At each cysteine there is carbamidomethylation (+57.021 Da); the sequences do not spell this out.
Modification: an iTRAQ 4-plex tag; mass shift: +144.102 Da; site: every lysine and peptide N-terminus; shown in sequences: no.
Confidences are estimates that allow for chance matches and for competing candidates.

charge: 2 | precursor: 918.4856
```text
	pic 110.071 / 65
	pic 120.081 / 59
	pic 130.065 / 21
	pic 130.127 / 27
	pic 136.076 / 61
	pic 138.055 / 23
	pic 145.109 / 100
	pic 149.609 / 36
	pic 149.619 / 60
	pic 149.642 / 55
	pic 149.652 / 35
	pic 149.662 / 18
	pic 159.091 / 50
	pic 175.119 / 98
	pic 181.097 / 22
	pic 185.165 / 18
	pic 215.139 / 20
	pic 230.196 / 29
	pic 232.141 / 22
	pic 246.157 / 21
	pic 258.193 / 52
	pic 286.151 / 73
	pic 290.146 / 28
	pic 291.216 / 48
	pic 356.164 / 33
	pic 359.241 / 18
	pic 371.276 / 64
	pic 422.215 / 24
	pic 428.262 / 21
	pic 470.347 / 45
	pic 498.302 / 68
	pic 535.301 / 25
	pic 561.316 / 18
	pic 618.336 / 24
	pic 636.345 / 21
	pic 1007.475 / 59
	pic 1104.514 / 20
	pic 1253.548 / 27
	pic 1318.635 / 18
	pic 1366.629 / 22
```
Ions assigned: 175.119 = y1; 286.151 = y2; 498.302 = y4; 1007.475 = y9; 1253.548 = y11; 1366.629 = y12; 258.193 = b1; 371.276 = b2; 470.347 = b3; 230.196 = a1; 136.076 = immonium Y; 145.109 = cleaved tag
Peptide call: IIVIMDSYGSDLVE(-h2o)R
ID confidence: 0.85
Modifications: dehydration on E14
Theoretical neutral mass: 1834.9621 Da
Precursor error: -3.0 ppm
Bond coverage: 8 of 14
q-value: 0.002
From protein: Long-chain-fatty-acid--CoA ligase 1 (Acsl1, P41216)
Stretches of unproven order: M5-D6, S7-D11, L12-V13

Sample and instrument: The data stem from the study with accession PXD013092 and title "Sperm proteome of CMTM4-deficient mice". The biological source of the sample is Mus musculus. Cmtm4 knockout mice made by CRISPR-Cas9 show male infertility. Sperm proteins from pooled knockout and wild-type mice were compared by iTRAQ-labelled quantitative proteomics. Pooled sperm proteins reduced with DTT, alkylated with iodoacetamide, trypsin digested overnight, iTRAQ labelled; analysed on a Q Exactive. Sample conditions: material: sperm; itraq mix: Cmtm4 knockout and wild type. The digest was prepared with trypsin. Instrument used: Q Exactive.